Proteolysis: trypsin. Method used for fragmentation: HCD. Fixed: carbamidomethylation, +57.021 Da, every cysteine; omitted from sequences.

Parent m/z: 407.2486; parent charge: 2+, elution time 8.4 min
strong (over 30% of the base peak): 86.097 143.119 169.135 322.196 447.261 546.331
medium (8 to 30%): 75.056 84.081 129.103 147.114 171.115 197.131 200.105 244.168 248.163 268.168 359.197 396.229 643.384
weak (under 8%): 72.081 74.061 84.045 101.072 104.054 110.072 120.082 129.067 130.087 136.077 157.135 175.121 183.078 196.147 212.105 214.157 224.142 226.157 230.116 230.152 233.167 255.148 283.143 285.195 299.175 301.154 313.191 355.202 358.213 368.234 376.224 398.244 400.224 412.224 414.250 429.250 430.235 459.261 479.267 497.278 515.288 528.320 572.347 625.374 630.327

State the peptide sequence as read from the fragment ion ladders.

The 2+ precursor at m/z 407.2486 corresponds to a neutral mass of 812.483 Da.

The y ions, taken from the C-terminus, build up from water plus a proton (19.018):
y1 147.114: +128.096 = K
y2 248.163: +101.049 = T
y3 376.224: +128.061 = Q
y4 447.261: +71.037 = A
y5 546.331: +99.070 = V
y6 643.384: +97.053 = P
Beyond the last y ion, up to the whole peptide (MH+): 170.11 = a gap that may be A + V, or G + L/I (this step gives no order)

b series from the N-terminal end, starting value H+ (1.007):
b2 171.115: +170.108 = a gap that may be A + V, or G + L/I (this step gives no order)
b3 268.168: +97.053 = P

These singly charged ions give only part of the sequence: (170.108 Da)PVAQTK.

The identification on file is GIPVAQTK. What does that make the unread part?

170.108 Da is GI, whose residues add up to 170.106.
Whole peptide: calculated 812.476 Da, measured 812.483.

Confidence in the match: 0.99
Assigned peaks:
immonium V	72.081
immonium T	74.061
immonium Q-NH3	84.045
immonium K-NH3	84.081
immonium L/I	86.097
immonium Q	101.072
y1-H2O	129.103
y1-NH3	130.087
a2	143.119
y1	147.114
int(PV-CO)	169.135
b2	171.115
int(PV)	197.131
int(AQ)	200.105
int(QT-H2O)	212.105
int(QT)	230.116
y2-H2O	230.152
y2	248.163
b3	268.168
int(AQT-H2O)	283.143
int(VAQ)	299.175
int(AQT)	301.154
y6-H2O++	313.191
y6++	322.196
y3-H2O	358.213
y3-NH3	359.197
y3	376.224
int(PVAQ)	396.229
parent-H2O++	398.244
int(VAQT)	400.224
y4-H2O	429.250
y4-NH3	430.235
y4	447.261
int(PVAQT)	497.278
y5-H2O	528.320
y5	546.331
y6-H2O	625.374
y6	643.384